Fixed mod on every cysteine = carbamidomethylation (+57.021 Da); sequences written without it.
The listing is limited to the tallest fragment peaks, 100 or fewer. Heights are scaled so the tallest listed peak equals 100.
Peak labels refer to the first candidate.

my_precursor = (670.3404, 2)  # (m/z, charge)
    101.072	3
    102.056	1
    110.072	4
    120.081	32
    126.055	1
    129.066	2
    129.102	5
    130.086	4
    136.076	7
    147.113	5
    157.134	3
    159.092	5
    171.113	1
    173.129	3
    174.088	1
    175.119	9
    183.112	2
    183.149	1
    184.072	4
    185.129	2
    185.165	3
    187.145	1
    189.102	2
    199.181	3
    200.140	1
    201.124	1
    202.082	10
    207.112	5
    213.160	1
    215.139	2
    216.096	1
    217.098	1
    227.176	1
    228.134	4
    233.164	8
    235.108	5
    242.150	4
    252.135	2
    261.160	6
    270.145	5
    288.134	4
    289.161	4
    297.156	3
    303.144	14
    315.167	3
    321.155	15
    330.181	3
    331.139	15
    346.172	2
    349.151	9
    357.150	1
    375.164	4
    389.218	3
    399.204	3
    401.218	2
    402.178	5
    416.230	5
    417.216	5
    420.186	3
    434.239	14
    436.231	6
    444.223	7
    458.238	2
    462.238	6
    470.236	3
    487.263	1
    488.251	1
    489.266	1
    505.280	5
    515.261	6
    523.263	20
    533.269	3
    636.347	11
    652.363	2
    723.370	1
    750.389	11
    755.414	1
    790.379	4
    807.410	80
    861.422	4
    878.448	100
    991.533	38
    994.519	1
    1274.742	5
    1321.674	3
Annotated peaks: 175.12 -> y(1) +R | 289.16 -> y(2) +N | 436.23 -> y(3) +F | 523.26 -> y(4) +S | 636.35 -> y(5) +L | 750.39 -> y(6) +N | 807.41 -> y(7) +G | 878.45 -> y(8) +A | 991.53 -> y(9) +L | 202.08 -> b(3) +GGS | 349.15 -> b(4) +F | 462.24 -> b(5) +L | 533.27 -> b(6) +A | 790.38 -> y(7)-NH3 | 861.42 -> y(8)-NH3 | 487.26 -> y(9)-H2O(2+) | 184.07 -> b(3)-H2O | 331.14 -> b(4)-H2O | 444.22 -> b(5)-H2O | 515.26 -> b(6)-H2O | 174.09 -> a(3) | 321.16 -> a(4) | 434.24 -> a(5) | 505.28 -> a(6) | 101.07 -> int(AG-CO) | 129.07 -> int(AG) | 157.13 -> int(LA-CO) | 173.13 -> int(LS-CO) | 183.11 -> int(LS-H2O) | 185.13 -> int(LA) | 200.14 -> int(NL-CO) | 201.12 -> int(LS) | 207.11 -> int(SF-CO) | 217.10 -> int(SF-H2O) | 228.13 -> int(NL) | 233.16 -> int(FL-CO) | 235.11 -> int(SF) | 242.15 -> int(LAG) | 261.16 -> int(FL) | 297.16 -> int(NLS-H2O) | 315.17 -> int(NLS) | 389.22 -> int(FLAG) | 120.08 -> immonium F
Best candidate: GGSFLAGNLSFNR
Assignment confidence: very high
Elemental formula: C59H90N18O18
Calculated monoisotopic mass: 1338.6680 Da
Error: -1.3 ppm
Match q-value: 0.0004
Precursor neutral mass: 1338.666 Da

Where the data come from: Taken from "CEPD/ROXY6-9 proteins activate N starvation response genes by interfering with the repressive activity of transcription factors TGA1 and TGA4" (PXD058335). This one is from Arabidopsis thaliana. Enzymatic digestion was performed using trypsin. Spectra from Q Exactive HF. Fragments with a clear isotope pattern were recalculated as singly charged ions.